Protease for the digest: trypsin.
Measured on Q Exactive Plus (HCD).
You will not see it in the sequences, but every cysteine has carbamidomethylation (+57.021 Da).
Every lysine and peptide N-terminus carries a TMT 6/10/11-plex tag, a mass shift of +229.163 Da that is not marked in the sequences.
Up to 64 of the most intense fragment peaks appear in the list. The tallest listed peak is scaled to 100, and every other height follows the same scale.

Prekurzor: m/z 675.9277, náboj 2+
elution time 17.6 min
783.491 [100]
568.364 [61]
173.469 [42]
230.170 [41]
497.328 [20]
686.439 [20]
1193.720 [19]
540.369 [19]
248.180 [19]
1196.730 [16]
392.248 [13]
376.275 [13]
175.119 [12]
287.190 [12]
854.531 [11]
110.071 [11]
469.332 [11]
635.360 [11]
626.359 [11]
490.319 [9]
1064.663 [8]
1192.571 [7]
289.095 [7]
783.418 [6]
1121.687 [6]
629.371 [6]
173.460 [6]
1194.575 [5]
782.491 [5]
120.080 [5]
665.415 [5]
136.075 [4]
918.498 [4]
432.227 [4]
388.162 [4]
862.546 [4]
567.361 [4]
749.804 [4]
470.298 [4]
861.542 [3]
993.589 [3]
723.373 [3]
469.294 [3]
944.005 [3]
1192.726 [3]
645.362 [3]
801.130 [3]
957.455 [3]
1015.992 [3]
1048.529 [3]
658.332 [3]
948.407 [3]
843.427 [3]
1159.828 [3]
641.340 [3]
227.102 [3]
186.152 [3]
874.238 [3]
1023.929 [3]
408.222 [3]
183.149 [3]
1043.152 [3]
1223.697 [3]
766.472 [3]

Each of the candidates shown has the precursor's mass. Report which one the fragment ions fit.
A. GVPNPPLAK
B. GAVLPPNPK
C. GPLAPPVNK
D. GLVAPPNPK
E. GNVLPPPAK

Option C: GPLAPPVNK.

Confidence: high, 99%
Ions assigned: 230.170 -> cleaved tag | 287.190 -> b1+ | 376.275 -> y1+ | 392.248 -> y5++ | 408.222 -> int(PPVN) | 469.332 -> a3+ | 490.319 -> y2+ | 497.328 -> b3+ | 540.369 -> a4+ | 568.364 -> b4+ | 665.415 -> b5+ | 686.439 -> y4+ | 766.472 -> y5-NH3+ | 783.491 -> y5+ | 854.531 -> y6+ | 861.542 -> b7+ | 862.546 -> b7+ 13C | 1064.663 -> y8+